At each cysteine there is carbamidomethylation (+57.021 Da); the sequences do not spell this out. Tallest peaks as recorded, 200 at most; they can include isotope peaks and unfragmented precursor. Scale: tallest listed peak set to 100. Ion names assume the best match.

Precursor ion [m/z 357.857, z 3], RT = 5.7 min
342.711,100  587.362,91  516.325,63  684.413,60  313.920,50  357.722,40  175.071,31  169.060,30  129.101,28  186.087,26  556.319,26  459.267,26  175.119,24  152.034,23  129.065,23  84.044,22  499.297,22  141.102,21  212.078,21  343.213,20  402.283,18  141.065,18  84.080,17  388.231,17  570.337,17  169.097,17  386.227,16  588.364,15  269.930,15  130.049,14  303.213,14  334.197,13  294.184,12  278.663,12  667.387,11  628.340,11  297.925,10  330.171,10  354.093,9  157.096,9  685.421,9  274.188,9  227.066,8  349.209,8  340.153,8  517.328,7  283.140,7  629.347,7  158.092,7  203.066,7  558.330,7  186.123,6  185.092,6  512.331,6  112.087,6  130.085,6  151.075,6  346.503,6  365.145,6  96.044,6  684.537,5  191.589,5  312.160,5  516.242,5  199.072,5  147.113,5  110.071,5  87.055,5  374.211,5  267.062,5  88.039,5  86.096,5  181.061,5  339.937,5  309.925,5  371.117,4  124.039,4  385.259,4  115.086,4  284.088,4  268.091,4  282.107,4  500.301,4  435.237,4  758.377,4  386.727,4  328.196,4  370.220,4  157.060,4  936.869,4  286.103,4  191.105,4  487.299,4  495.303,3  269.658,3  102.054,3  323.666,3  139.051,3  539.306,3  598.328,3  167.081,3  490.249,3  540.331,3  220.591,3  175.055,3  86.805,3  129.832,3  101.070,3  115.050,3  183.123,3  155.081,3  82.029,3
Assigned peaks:
147.11	y1
303.21	y2
402.28	y3
516.33	y4
587.36	y5
294.18	y5++
684.41	y6
342.71	y6++
386.23	y7++
186.09	b2
129.10	y1-H2O
130.09	y1-NH3
385.26	y3-NH3
499.30	y4-NH3
570.34	y5-NH3
667.39	y6-NH3
334.20	y6-NH3++
169.06	b2-NH3
284.09	b3-NH3
371.12	b4-NH3
158.09	a2
141.10	internal PA-CO
157.10	internal SP-CO
167.08	internal SP-H2O
169.10	internal PA
175.07	internal DS-CO
185.09	internal SP
203.07	internal DS
283.14	internal PAN
370.22	internal NVR
84.04	imm. Q-NH3
84.08	imm. K-NH3
87.06	imm. N
88.04	imm. D
101.07	imm. Q
112.09	imm. R-NH3
343.21	y6++ isotope
386.73	y7++ isotope
500.30	y4-NH3 isotope
517.33	y4 isotope
588.36	y5 isotope
685.42	y6 isotope
Matches:
1. GQDSPANVRK - near certain, 99%
Formula: C43H74N16O16
Explained intensity: 57%
Source protein: Rhoptry neck protein RON5 (RON5, S8ERS3)
Residues: 534-543
Organism: Toxoplasma gondii
Order taken from the database: G1-Q2

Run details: This one is from Toxoplasma gondii ME49. Digestion protease: trypsin. Instrument for these spectra: Orbitrap Eclipse.